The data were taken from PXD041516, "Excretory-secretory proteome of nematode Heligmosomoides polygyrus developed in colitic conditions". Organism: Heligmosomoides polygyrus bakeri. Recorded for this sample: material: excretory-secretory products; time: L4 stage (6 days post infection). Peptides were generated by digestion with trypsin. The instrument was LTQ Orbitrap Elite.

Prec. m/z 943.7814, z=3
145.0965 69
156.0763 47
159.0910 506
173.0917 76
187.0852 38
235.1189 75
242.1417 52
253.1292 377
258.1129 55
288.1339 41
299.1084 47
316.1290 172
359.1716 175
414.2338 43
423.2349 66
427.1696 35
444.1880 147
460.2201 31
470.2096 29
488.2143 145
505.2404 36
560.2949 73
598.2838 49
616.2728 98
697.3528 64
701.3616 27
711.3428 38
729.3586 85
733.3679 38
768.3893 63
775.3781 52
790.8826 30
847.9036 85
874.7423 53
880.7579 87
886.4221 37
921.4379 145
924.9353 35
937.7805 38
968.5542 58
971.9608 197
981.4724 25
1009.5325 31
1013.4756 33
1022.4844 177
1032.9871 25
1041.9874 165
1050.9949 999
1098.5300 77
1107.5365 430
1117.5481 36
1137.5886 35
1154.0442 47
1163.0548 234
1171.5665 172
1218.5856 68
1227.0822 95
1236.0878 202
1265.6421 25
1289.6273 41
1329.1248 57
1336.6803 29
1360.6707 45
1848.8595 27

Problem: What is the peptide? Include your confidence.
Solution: TAWEQLGTTFNDEAQQQLAHHGLPH
Est. probability: 99%
Other candidates: none in contention

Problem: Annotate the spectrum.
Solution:
- 145.0965: a2
- 156.0763: y1
- 159.0910: immonium W
- 173.0917: b2
- 235.1189: y2-H2O
- 253.1292: y2
- 288.1339: int(WE-CO)
- 316.1290: int(WE)
- 359.1716: b3
- 423.2349: y4
- 444.1880: int(WEQ)
- 460.2201: a4
- 488.2143: b4
- 560.2949: y5
- 616.2728: b5
- 697.3528: y6
- 701.3616: a6
- 711.3428: b6-H2O
- 729.3586: b6
- 733.3679: y13++
- 768.3893: y7
- 790.8826: y14++
- 847.9036: y15++
- 886.4221: y23+++
- 921.4379: y16++
- 937.7805: prec-H2O+++
- 971.9608: y17++
- 1009.5325: y9
- 1013.4756: y18-H2O++
- 1022.4844: y18++
- 1041.9874: y19-H2O++
- 1050.9949: y19++
- 1098.5300: y20-H2O++
- 1107.5365: y20++
- 1137.5886: y10
- 1163.0548: y21-NH3++
- 1171.5665: y21++
- 1227.0822: y22-H2O++
- 1236.0878: y22++
- 1265.6421: y11
- 1329.1248: y23++
- 1336.6803: y12